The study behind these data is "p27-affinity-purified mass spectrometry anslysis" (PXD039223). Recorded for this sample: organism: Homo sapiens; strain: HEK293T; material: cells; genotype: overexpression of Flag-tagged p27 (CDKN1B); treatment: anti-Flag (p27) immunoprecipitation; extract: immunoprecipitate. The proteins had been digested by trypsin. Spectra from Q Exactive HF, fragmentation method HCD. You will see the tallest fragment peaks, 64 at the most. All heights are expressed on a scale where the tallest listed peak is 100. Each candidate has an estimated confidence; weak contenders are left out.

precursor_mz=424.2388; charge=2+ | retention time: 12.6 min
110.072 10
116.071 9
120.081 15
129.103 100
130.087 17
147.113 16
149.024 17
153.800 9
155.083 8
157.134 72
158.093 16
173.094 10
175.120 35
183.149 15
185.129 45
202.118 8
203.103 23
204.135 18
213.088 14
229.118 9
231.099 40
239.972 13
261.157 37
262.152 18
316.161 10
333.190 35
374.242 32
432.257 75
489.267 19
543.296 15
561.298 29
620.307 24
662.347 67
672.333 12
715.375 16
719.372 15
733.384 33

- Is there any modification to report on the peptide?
  Negative.

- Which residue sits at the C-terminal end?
  The residue is lysine (K).

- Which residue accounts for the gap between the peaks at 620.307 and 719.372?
  Between the peaks lies a gap of 99.065, matching valine (V), for which the residue mass is 99.068.

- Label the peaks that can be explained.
  147.113  y1+ +K
204.135  y2+ +G
261.157  y3+ +G
374.242  y4+ +L
489.267  y5+ +D
620.307  y6+ +M
719.372  y7+ +V
129.103  y1-H2O+
130.087  y1-NH3+

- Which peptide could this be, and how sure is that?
  KVMDLGGK (0.99)
Probably co-isolated: LATEVASR [z=2] - y1+ 175.120, b2+ 185.129, y2+ 262.152, y3+ 333.190, y4+ 432.257, y5+ 561.298, y6+ 662.347, y7+ 733.384